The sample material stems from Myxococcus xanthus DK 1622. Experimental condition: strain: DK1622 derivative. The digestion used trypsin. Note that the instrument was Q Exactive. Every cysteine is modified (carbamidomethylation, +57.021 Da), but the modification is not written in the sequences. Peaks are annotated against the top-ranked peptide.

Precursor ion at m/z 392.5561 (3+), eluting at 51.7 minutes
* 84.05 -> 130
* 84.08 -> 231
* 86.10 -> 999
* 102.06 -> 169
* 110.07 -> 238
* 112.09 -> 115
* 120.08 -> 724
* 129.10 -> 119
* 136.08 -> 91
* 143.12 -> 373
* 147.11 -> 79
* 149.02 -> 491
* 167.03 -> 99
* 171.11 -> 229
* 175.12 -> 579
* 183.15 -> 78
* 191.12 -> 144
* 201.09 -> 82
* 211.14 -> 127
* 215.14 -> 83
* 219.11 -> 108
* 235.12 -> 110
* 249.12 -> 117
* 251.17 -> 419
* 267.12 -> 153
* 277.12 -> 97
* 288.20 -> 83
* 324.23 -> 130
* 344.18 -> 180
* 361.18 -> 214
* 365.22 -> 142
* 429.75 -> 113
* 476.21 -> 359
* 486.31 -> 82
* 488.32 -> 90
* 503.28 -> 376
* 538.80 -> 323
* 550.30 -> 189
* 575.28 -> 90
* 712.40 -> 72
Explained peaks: 175.12 -> y(1), 251.17 -> y(4)^2+, 365.22 -> y(6)^2+, 429.75 -> y(7)^2+, 503.28 -> y(8)^2+, 538.80 -> y(9)^2+, 171.11 -> b(2), 712.40 -> y(6)-17, 143.12 -> a(2), 191.12 -> int. AF-28, 219.11 -> int. AF, 249.12 -> int. FE-28, 277.12 -> int. FE, 84.05 -> imm(E-18), 86.10 -> imm(L/I), 102.06 -> imm(E), 112.09 -> imm(R-17), 120.08 -> imm(F)
Top candidate: VAFELDGLRR - near certain
Formula: C52H86N16O15 | Mass error: +0.5 ppm | Backbone bonds with an ion: 6 of 9 | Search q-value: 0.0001 | Species: Myxococcus xanthus | Observed mass: 1174.646 Da